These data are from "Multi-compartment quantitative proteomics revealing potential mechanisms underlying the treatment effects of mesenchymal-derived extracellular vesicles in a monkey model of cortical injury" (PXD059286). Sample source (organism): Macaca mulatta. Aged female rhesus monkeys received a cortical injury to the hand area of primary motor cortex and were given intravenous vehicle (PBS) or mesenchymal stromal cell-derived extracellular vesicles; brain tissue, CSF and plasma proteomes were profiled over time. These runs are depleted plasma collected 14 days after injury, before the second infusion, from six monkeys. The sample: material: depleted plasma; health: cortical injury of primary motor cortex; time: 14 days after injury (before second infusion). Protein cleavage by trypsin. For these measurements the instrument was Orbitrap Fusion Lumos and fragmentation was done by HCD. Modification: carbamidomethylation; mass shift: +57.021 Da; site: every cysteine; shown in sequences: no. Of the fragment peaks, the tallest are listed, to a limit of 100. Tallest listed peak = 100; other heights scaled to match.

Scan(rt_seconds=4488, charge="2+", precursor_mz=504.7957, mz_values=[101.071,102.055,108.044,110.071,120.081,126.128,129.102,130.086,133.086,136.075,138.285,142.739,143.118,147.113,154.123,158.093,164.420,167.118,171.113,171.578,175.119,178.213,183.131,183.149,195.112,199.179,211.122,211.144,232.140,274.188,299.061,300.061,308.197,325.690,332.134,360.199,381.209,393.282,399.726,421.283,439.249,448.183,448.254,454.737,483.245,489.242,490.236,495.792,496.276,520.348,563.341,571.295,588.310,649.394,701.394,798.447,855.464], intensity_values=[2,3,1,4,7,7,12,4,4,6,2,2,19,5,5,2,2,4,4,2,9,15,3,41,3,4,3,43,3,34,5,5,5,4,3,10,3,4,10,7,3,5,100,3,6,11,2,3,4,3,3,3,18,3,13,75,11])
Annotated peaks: 102.06 = Imm-E, 143.12 = internal LG-CO, 158.09 = y1-NH3, 167.12 = internal PP-CO, 171.11 = internal LG, 175.12 = y1, 183.15 = a2, 195.11 = internal PP, 211.14 = b2, 232.14 = y2, 308.20 = b3, 399.73 = y8++, 421.28 = b4, 439.25 = y9-H2O++, 448.25 = y9++, 495.79 = precursor-H2O++, 588.31 = y6, 701.39 = y7, 798.45 = y8
Call: LPPLGLGEGR, probability 99%
Mods: none; Precursor mass error: +0.5 ppm; Matched intensity: 63%; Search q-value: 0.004